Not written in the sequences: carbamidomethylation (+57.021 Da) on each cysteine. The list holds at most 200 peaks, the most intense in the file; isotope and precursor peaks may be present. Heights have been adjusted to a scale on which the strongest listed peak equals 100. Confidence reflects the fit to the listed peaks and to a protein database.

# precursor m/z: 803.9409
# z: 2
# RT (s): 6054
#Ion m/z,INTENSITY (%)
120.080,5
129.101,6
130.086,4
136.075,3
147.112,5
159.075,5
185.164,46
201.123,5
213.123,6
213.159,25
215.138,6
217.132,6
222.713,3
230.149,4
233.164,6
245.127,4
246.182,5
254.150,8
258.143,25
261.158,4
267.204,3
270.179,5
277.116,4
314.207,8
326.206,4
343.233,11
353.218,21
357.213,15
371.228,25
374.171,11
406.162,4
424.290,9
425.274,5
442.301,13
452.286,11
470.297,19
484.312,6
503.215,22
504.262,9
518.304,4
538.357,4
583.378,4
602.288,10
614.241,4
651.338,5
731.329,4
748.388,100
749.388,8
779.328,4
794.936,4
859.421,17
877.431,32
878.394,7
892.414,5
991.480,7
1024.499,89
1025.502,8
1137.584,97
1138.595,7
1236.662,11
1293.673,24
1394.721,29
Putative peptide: VLTGVLFEPFEEVK
Match confidence: 99%
Modifications: none | Chemical formula: C77H119N15O22 | Calculated monoisotopic mass: 1605.8654 Da | Intensity explained: 88% | Protein: Ferritin (KIW84_021040, A0A9D4YB96) | Residues: 86-99 | Organism: Pisum sativum | Observed mass: 1605.867 Da | Order not fixed by the main ion series: V1-L2
Labelled peaks:
- 120.080: imm. F
- 129.101: y1-H2O
- 130.086: y1-NH3
- 147.112: y1
- 159.075: int(TG)
- 185.164: a2
- 213.159: b2
- 215.138: int(LT)
- 217.132: int(PF-CO)
- 233.164: int(LF-CO)
- 245.127: int(PF)
- 246.182: y2
- 258.143: int(TGV)
- 261.158: int(LF)
- 270.179: int(GVL)
- 314.207: b3
- 343.233: a4
- 353.218: b4-H2O
- 357.213: y3-H2O
- 371.228: b4
- 374.171: int(FEP)
- 406.162: int(FEE)
- 442.301: a5
- 452.286: b5-H2O
- 470.297: b5
- 503.215: int(EPFE)
- 504.262: y4
- 583.378: b6
- 651.338: y5
- 748.388: y6
- 749.388: y6 13C
- 794.936: parent-H2O++
- 859.421: y7-H2O
- 877.431: y7
- 1024.499: y8
- 1025.502: y8 13C
- 1137.584: y9
- 1138.595: y9 13C
- 1236.662: y10
- 1293.673: y11
- 1394.721: y12

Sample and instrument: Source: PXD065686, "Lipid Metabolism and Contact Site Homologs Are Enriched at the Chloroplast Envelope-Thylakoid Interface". The biological material was derived from Lathyrus oleraceus. The sample: material: chloroplast membrane fraction; extract: sucrose gradient membrane fraction, in-gel tryptic digest. Proteins were cut into peptides with trypsin. MS used: Orbitrap Eclipse.